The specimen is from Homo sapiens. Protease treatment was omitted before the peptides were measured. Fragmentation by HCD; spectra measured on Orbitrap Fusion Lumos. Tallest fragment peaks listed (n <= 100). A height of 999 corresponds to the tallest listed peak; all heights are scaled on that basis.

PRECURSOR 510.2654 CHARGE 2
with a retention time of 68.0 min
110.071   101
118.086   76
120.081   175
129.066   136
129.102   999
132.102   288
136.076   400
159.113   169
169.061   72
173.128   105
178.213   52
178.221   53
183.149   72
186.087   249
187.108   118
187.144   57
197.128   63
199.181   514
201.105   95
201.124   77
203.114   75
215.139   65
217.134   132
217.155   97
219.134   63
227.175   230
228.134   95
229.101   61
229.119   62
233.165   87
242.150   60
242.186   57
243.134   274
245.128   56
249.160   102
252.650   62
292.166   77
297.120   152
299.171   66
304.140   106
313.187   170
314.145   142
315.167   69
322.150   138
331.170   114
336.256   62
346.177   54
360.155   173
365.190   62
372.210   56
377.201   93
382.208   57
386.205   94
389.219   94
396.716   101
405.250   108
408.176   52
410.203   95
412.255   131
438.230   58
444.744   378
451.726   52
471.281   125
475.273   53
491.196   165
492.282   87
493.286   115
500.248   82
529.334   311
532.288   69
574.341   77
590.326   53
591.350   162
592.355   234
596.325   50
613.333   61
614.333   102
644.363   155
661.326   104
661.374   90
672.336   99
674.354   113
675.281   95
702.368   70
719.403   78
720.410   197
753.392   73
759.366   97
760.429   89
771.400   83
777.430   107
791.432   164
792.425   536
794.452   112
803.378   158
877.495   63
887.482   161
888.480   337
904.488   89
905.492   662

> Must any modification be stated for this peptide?
Modifications to report: none.

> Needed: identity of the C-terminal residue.
Valine, symbol V.

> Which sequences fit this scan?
{"MPFDPSKVV": "99%"}

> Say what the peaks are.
{"118.086": "y1", "120.081": "Imm-F", "201.105": "a2", "217.155": "y2", "229.101": "b2", "444.744": "y8++", "451.726": "b8++", "491.196": "b4", "529.334": "y5", "644.363": "y6", "675.281": "b6", "791.432": "y7", "803.378": "b7", "888.480": "y8"}

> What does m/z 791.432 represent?
m/z 791.432: y7, the last 7 residues (FDPSKVV), charge 1+.

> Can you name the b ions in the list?
b2, b4, b6, b7 and b8.